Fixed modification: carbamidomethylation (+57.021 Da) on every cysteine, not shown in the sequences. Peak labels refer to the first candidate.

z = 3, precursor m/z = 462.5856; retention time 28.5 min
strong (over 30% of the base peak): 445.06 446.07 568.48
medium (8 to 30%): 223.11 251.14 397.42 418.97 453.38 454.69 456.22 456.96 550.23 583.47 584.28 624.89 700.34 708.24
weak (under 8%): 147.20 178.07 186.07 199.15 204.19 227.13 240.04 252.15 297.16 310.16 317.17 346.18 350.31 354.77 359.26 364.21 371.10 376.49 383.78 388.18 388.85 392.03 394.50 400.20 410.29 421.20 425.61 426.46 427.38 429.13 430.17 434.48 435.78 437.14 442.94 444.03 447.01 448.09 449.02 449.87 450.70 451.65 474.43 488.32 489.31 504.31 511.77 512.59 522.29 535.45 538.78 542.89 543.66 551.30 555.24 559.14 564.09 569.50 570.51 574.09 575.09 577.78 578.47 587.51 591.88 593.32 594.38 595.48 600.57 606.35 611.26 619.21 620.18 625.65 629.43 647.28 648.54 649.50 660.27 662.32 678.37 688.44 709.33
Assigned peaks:
223.11,a2
251.14,b2
317.17,y3
364.21,b3
397.42,b7²⁺
418.97,y7²⁺
421.20,b4
456.96,precursor-H2O³⁺
550.23,b5
551.30,b5 iso1
568.48,y10²⁺
593.32,y5
624.89,y11²⁺
678.37,b6
708.24,y6
709.33,y6 iso1
Suggested sequence: HIIGEKDEFIGK - 99%
PTMs: none
Elemental formula: C63H100N16O19
Calculated mass: 1384.7351 Da
Matched intensity: 25%
Observed mass: 1384.735 Da

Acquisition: Peptides were generated by digestion with trypsin. The data were collected using CID fragmentation. The fragment scans are low resolution (about ±0.5 m/z).